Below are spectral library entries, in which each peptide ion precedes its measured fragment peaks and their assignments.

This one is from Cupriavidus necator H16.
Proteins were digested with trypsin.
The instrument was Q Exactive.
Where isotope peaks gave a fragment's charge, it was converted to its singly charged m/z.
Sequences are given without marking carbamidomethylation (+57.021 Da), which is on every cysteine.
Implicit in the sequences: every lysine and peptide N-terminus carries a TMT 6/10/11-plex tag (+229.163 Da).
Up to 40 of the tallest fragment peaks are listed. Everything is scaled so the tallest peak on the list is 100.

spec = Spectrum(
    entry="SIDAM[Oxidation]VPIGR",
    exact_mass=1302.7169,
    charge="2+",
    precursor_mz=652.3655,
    peakList=[(110.072, 4), (112.088, 3, "imm. R-NH3"), (120.082, 5), (133.087, 3), (136.077, 5), (143.119, 5), (158.093, 3, "y(1)-NH3"), (173.151, 5), (175.120, 11, "y(1)"), (183.150, 4), (186.154, 3), (230.172, 26, "cleaved tag"), (289.209, 3, "a(1)"), (317.204, 6, "b(1)"), (376.278, 14), (425.253, 4, "y(4)-NH3"), (440.263, 2), (442.279, 4, "y(4)"), (489.362, 3), (507.319, 4), (541.348, 2, "y(5)"), (545.315, 11, "b(3)"), (616.352, 4, "b(4)"), (695.422, 9, "y(7)-CH4SO"), (699.390, 6, "b(5)-CH4SO"), (707.398, 3), (744.446, 4), (759.419, 3, "y(7)"), (763.389, 4, "b(5)"), (798.458, 5, "b(6)-CH4SO"), (862.457, 2, "b(6)"), (974.361, 2), (1084.612, 14), (1148.608, 6), (1221.722, 2), (1239.731, 100), (1247.470, 3), (1273.716, 3), (1285.713, 4), (1288.702, 3)]
)
Estimated confidence: fairly high, 90%
Close rivals: SIDSMVPIGR - very low, 5%

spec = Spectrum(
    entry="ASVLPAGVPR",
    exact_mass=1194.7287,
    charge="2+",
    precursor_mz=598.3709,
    peakList=[(112.088, 3, "imm. R-NH3"), (140.083, 4), (158.093, 4, "y(1)-NH3"), (175.120, 9, "y(1)"), (176.039, 7), (186.154, 3), (205.065, 16), (226.120, 5, "PAG internal"), (228.099, 4), (230.171, 26, "cleaved tag"), (255.147, 19, "y(2)-NH3"), (256.094, 6), (272.173, 8, "y(2)"), (273.214, 5, "a(1)"), (297.194, 4), (301.209, 6, "b(1)"), (325.189, 3, "PAGV internal"), (334.108, 11), (362.103, 17), (376.278, 15), (388.241, 8, "b(2)"), (459.315, 4, "a(3)"), (475.188, 5), (487.310, 12, "b(3)"), (507.318, 10), (554.858, 5), (578.357, 10), (596.354, 10, "y(6)"), (600.394, 20, "b(4)"), (649.392, 12), (709.437, 4, "y(7)"), (720.429, 10), (825.505, 13, "b(7)"), (833.513, 5), (895.540, 8, "y(9)"), (924.576, 4, "b(8)"), (966.574, 5), (1023.597, 3), (1041.620, 48), (1195.740, 100, "parent")]
)
Estimated confidence: high, 99%